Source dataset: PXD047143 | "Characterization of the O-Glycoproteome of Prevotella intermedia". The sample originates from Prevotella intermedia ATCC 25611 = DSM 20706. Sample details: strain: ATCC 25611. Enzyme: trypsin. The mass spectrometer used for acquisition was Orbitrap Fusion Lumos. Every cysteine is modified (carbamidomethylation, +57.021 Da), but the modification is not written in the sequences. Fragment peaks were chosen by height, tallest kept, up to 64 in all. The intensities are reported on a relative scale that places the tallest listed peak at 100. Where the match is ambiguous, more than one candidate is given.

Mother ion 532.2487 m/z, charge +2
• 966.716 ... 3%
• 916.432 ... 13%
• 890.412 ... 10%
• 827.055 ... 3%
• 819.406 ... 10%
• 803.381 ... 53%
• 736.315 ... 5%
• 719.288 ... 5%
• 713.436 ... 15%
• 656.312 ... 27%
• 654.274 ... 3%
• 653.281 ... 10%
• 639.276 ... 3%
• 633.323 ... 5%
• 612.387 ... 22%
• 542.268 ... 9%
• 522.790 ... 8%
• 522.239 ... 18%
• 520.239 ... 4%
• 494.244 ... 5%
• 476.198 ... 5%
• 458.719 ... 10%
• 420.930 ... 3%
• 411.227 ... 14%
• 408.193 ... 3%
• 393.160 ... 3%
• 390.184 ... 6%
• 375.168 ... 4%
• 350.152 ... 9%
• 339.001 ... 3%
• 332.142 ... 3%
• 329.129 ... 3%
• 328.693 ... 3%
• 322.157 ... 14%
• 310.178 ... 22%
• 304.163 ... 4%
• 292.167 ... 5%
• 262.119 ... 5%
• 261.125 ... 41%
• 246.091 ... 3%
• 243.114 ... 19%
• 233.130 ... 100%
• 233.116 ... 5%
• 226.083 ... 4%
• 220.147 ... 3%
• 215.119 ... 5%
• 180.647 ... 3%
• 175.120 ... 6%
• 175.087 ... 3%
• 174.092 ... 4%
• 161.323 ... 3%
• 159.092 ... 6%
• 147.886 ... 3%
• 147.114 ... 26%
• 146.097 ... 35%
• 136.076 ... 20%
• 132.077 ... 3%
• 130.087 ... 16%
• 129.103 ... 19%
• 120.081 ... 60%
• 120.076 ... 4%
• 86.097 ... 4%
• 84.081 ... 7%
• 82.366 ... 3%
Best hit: (+26)-FSFNMTYK 85%; or another sequence or form 15%
Modified residues: an acetaldehyde adduct on the N-terminus
Error: -1.5 ppm
Explained intensity: 72%
Bonds covered: 7 of 7
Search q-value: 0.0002
Residues the ladder does not order: none
Peak annotations: 147.114 (y1) | 310.178 (y2) | 411.227 (y3) | 542.268 (y4) | 656.312 (y5) | 803.381 (y6) | 890.412 (y7) | 174.092 (b1) | 261.125 (b2) | 408.193 (b3) | 522.239 (b4) | 653.281 (b5) | 129.103 (y1-H2O) | 130.087 (y1-NH3) | 292.167 (y2-H2O) | 243.114 (b2-H2O) | 390.184 (b3-H2O) | 736.315 (b6-H2O) | 146.097 (a1) | 233.130 (a2) | 494.244 (a4) | 246.091 (internal-NM) | 262.119 (internal-FN) | 393.160 (internal-FNM) | 84.081 (Imm-K-NH3) | 120.081 (Imm-F) | 136.076 (Imm-Y)